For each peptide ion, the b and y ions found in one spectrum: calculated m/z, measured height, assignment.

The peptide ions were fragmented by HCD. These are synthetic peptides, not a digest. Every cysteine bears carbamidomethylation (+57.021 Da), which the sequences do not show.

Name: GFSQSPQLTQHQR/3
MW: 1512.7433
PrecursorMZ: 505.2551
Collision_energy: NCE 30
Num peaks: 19
175.119 9 y1
205.097 25 b2
220.622 1 y3++
292.129 7 b3
303.178 11 y2
335.175 2 y5++
391.717 2 y6++
440.236 18 y3
455.746 4 y7++
504.273 100 y8++
547.789 74 y9++
568.295 20 y4
611.818 6 y10++
655.334 50 y11++
669.343 37 y5
782.427 31 y6
910.485 10 y7
1007.538 29 y8
1094.570 16 y9

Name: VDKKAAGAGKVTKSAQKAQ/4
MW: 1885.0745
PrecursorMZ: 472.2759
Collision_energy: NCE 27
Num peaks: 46
147.076 39 y1
215.103 24 b2
218.114 14 y2
273.156 3 y5++
307.187 6 b6++
316.672 10 y6++
346.208 14 y3
371.216 3 b8++
380.719 13 y7++
382.559 13 y11+++
406.238 4 y12+++
418.922 37 b13+++
425.246 23 y13+++
431.243 18 y8++
447.933 17 b14+++
448.925 17 y14+++
463.775 33 b10++
471.612 10 b15+++
472.604 83 y15+++
474.267 22 y4
480.777 21 y9++
513.309 8 b11++
514.298 23 b16+++
515.302 60 y16+++
544.825 5 y10++
545.304 24 y5
556.997 9 b17+++
558.000 100 y17+++
563.833 6 b12++
573.336 29 y11++
580.676 19 b18+++
596.343 99 y18+++
608.854 17 y12++
613.367 7 b6
627.880 10 b13++
632.336 44 y6
637.365 56 y13++
670.388 4 b7
672.883 23 y14++
708.402 28 y15++
760.431 8 y7
772.449 19 y16++
798.447 6 b9
861.479 7 y8
926.542 4 b10
960.547 4 y9

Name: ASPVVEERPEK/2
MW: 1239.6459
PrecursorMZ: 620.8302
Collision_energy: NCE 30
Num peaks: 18
147.113 2 y1
159.076 4 b2
256.129 3 b3
355.198 5 b4
373.208 3 y3
443.735 3 y7++
454.266 2 b5
493.269 2 y8++
529.309 4 y4
541.796 100 y9++
585.312 10 y10++
658.352 7 y5
787.394 19 y6
868.452 2 b8
886.463 35 y7
985.531 8 y8
1082.584 8 y9
1094.548 1 b10